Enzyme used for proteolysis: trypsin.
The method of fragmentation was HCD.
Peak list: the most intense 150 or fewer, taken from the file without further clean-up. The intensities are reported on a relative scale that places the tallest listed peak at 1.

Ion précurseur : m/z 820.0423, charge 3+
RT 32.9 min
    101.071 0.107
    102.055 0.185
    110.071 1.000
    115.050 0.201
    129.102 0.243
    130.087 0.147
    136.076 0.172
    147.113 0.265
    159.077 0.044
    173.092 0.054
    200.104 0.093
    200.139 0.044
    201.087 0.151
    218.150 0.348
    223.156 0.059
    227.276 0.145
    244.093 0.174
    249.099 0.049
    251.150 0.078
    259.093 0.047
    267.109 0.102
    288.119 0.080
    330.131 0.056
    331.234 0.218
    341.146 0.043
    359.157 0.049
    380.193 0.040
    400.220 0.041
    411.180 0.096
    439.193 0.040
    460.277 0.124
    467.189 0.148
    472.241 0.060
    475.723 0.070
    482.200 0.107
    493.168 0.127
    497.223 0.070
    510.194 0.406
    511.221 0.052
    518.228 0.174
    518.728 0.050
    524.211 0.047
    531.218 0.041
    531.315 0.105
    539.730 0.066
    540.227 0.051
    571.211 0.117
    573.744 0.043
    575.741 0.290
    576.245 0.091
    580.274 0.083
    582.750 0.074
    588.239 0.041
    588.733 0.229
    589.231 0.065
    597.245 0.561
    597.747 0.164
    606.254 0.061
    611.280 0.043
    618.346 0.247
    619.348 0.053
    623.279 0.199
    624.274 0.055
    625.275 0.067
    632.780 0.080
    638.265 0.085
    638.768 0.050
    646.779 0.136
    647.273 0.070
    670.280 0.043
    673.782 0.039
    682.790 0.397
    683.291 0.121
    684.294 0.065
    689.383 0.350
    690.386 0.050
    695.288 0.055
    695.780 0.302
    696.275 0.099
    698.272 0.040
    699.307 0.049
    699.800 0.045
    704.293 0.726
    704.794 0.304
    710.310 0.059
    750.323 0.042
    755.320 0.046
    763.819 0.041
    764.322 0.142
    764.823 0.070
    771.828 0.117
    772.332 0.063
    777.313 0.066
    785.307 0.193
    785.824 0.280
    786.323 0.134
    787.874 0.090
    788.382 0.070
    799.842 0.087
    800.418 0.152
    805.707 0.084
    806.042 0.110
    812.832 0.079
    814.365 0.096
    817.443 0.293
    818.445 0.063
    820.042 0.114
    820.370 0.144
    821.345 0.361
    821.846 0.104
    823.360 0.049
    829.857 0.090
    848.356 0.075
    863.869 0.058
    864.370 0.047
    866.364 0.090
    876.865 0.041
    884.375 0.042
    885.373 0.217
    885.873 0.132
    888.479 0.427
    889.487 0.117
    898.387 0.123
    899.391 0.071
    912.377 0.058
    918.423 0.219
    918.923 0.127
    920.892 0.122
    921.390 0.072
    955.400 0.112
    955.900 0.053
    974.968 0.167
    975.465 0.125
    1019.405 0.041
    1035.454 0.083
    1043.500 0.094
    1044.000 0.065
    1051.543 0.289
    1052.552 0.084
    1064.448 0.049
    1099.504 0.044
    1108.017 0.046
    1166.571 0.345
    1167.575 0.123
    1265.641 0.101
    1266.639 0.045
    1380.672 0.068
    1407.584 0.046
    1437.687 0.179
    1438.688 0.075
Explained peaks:
mz,ion
147.113,y1
218.150,y2
331.234,y3
460.277,y4
531.315,y5
618.346,y6
689.383,y7
817.443,y8
888.479,y9
1051.543,y10
1166.571,y11
1265.641,y12
1380.672,y13
1437.687,y14
787.874,y15^2+
918.423,y18^2+
974.968,y19^2+
1043.500,y20^2+
1108.017,y21^2+
115.050,b1
244.093,b2
510.194,b4
623.279,b5
710.310,b6
884.375,b8
511.221,b9^2+
539.730,b10^2+
597.245,b11^2+
646.779,b12^2+
1407.584,b13
704.293,b13^2+
785.824,b14^2+
885.373,b16^2+
920.892,b17^2+
1064.448,b20^2+
129.102,y1-H2O
130.087,y1-NH3
200.139,y2-H2O
800.418,y8-NH3
400.220,y8-H2O^2+
1099.504,y21-NH3^2+
866.364,b8-H2O
588.239,b11-H2O^2+
695.288,b13-H2O^2+
876.865,b16-NH3^2+
912.377,b17-NH3^2+
955.400,b18-H2O^2+
482.200,a4
814.365,precursor-NH3^3+
820.042,precursor^3+
159.077,int. AS
173.092,int. AE-CO
200.104,int. AQ
201.087,int. AE
223.156,int. HI-CO
249.099,int. EH-H2O
251.150,int. HI
259.093,int. EE
267.109,int. EH
288.119,int. SAE
330.131,int. DVD
359.157,int. ASAE
380.193,int. EHI
101.071,immonium Q
102.055,immonium E
110.071,immonium H
136.076,immonium Y
540.227,b10^2+ isotope
597.747,b11^2+ isotope
619.348,y6 isotope
690.386,y7 isotope
704.794,b13^2+ isotope
786.323,b14^2+ isotope
788.382,y15^2+ isotope
818.445,y8 isotope
820.370,precursor^3+ isotope
885.873,b16^2+ isotope
889.487,y9 isotope
918.923,y18^2+ isotope
921.390,b17^2+ isotope
955.900,b18-H2O^2+ isotope
975.465,y19^2+ isotope
1044.000,y20^2+ isotope
1052.552,y10 isotope
1167.575,y11 isotope
1266.639,y12 isotope
1438.688,y14 isotope
Putative peptide: [Carbamyl]-AEEHISSSHGDVDYAQASAELAK
Assignment confidence: moderate
Neutral mass: 2457.105 Da